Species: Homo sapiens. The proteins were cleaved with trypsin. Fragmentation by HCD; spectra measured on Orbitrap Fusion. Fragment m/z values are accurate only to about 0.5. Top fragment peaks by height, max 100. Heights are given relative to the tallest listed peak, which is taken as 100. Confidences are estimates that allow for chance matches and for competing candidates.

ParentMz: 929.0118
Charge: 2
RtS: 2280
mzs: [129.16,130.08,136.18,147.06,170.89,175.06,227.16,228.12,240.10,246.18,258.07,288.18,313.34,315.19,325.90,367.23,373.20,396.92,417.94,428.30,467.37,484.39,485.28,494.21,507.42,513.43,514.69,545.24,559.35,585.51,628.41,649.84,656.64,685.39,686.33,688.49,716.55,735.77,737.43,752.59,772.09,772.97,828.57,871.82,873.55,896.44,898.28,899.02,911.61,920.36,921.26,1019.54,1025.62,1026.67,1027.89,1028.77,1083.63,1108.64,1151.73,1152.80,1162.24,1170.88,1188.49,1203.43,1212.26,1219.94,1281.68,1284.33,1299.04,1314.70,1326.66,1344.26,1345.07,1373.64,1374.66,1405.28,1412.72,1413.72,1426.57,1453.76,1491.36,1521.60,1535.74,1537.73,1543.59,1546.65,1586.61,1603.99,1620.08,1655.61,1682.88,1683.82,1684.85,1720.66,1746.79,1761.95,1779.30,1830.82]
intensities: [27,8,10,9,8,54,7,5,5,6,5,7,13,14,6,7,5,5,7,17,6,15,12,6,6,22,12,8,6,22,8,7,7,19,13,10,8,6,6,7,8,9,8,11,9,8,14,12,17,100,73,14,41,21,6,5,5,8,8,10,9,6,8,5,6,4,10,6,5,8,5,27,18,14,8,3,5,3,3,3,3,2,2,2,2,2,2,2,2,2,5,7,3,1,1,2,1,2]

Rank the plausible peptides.
VSQLMEWTNKRPVIR, near certain, 99%

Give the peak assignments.
175.06: y1
288.18: y2
484.39: y4
585.51: y9²⁺
649.84: y10²⁺
772.09: y12²⁺
315.19: b3
428.30: b4
559.35: b5
688.49: b6
1373.64: b11
1682.88: b14
467.37: y4-NH3
1151.73: y9-H2O
1281.68: y10-NH3
1412.72: y11-NH3
1453.76: b12-NH3
920.36: p-H2O²⁺
1374.66: b11 isotope
1413.72: y11-NH3 isotope

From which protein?
Dolichyl-diphosphooligosaccharide--protein glycosyltransferase subunit MAGT1 (MAGT1, Q9H0U3), residues 41 to 55.

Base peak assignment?
m/z 920.36 represents p-H2O²⁺, namely the whole peptide after loss of water.

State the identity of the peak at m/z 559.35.
The ion observed at m/z 559.35 is b5. It represents the first 5 residues (VSQLM), charge 1+.

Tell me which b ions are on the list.
b3, b4, b5, b6, b11 and b14.